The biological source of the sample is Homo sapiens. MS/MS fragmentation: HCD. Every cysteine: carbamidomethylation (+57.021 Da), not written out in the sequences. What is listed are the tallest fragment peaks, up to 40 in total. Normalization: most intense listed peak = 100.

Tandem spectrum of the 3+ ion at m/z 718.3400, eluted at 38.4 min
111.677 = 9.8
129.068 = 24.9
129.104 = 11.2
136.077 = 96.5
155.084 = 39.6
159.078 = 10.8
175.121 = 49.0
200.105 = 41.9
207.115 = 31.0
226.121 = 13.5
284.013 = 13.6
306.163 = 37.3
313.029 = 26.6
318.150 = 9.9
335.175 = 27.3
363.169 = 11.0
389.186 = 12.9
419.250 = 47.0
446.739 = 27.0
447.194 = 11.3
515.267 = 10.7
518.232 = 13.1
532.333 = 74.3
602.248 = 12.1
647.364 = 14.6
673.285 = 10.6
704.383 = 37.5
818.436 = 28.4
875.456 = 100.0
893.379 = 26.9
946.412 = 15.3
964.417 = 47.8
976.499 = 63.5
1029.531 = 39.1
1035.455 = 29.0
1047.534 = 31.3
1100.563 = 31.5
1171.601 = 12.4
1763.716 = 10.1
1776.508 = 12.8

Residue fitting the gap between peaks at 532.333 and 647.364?
A difference of 115.031 is observed; it matches aspartate (D), residue mass 115.027.

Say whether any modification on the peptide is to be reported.
Nope.

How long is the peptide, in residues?
Residue count: 23.

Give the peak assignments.
y1 +R = 175.121 | y2 +M = 306.163 | y3 +L = 419.250 | y4 +I = 532.333 | y5 +D = 647.364 | y6 +G = 704.383 | y7 +N = 818.436 | y8 +G = 875.456 | y9 +T = 976.499 | y10 +A = 1047.534 | b2 +AG = 129.068 | b3 +A = 200.105 | b4 +Y = 363.169 | b10 = 893.379 | b11 +A = 964.417 | b12 +A = 1035.455 | y10-H2O = 1029.531 | y10-H2O 2+ = 515.267 | y11-H2O = 1100.563 | y12-H2O = 1171.601 | b11-H2O = 946.412 | a4 = 335.175 | int(TG) = 159.078 | Imm-Y = 136.077

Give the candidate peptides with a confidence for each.
AGAYADDTAGAAAATGNGDILMR
Estimated probability: 99%

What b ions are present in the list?
b2, b3, b4, b10, b11 and b12.

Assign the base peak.
The peak at m/z 875.456 comes from y8, that is, the last 8 residues (GNGDILMR), charge 1+.